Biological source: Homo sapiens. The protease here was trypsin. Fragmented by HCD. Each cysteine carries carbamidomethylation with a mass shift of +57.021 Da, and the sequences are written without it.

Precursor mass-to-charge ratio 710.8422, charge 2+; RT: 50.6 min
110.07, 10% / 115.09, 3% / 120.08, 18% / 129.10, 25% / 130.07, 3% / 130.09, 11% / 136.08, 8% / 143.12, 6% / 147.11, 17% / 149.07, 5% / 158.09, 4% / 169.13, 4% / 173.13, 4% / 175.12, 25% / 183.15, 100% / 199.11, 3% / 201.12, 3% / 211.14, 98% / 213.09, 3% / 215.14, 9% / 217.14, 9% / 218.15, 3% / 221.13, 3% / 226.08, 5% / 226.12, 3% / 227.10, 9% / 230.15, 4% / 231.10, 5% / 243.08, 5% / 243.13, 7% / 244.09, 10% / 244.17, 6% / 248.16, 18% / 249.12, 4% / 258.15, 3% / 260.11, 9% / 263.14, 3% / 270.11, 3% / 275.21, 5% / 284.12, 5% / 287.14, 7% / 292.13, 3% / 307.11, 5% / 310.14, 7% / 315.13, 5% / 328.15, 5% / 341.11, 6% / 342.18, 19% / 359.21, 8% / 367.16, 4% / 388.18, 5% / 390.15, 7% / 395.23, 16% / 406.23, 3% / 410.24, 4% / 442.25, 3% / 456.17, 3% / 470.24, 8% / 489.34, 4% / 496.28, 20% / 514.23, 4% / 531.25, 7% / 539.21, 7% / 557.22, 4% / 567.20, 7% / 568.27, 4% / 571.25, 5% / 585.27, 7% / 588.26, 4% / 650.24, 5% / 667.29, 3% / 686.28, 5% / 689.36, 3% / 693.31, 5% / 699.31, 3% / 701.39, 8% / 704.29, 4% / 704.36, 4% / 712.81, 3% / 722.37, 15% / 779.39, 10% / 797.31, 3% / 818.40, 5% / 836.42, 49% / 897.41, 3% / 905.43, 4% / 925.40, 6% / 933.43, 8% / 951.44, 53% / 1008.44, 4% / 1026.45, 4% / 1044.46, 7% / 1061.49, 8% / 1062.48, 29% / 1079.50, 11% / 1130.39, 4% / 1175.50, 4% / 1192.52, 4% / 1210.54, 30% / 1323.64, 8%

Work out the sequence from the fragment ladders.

A precursor at m/z 710.8422 with charge 2+ means a neutral mass of 1419.670 Da.

y ions read from the C-terminal end; the starting point is water plus a proton (19.018):
y1 147.11: +128.09 = K
y2 248.16: +101.05 = T
y3 395.23: +147.07 = F
y4 496.28: +101.05 = T
y6 722.37: +226.09 = possibly E + P
y7 779.39: +57.02 = G
y8 836.42: +57.03 = G
y9 951.44: +115.02 = perhaps D
y10 1079.50: +128.06 = Q
y11 1210.54: +131.04 = M
y12 1323.64: +113.10 = L/I
From the last y ion to the whole peptide (MH+): 97.04 = P

b series, reading in from the N-terminus, initial value a proton (1.007):
b2 211.14: +210.13 = possibly L/I + P
b3 342.18: +131.04 = M
b4 470.24: +128.06 = Q
b5 585.27: +115.03 = perhaps D
b ion 699.31: +114.04 = perhaps N, or G + G
b ion 925.40: +226.09 = possibly E + P
b ion 1026.45: +101.05 = T
What is left from the last b ion to MH+ less water: 376.22 = a gap, left open

Partial sequence: PLMQ[115.03]GG[226.09]TFTK. Mass does not tell L from I, so L stands for either.

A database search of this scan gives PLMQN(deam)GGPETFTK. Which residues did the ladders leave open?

N(deam) accounts for the 115.03 gap (calc. 115.027).
PE accounts for the 226.09 gap (calc. 226.095).
Total: 1419.670 Da calculated, 1419.670 Da from the precursor.

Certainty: 0.99
Ion assignments:
imm. F 120.08
y1-H2O 129.10
y1-NH3 130.09
y1 147.11
a2 183.15
int PE-CO 199.11
b2 211.14
int ET-H2O 213.09
int TF-CO 221.13
int PE 227.10
y2-H2O 230.15
int ET 231.10
int QN(deam) 244.09
y2 248.16
int TF 249.12
int MQ 260.11
int GPE 284.12
int PET-H2O 310.14
int PET 328.15
b3 342.18
y3 395.23
a4 442.25
b4 470.24
y4 496.28
y10-H2O^2 531.25
b5 585.27
b7 699.31
y6-H2O 704.36
y6 722.37
y7 779.39
y8-H2O 818.40
y8 836.42
a9 897.41
b9 925.40
y9-H2O 933.43
y9 951.44
b10-H2O 1008.44
b10 1026.45
y10-H2O 1061.49
y10-NH3 1062.48
y10 1079.50
y11-H2O 1192.52
y11 1210.54
y12 1323.64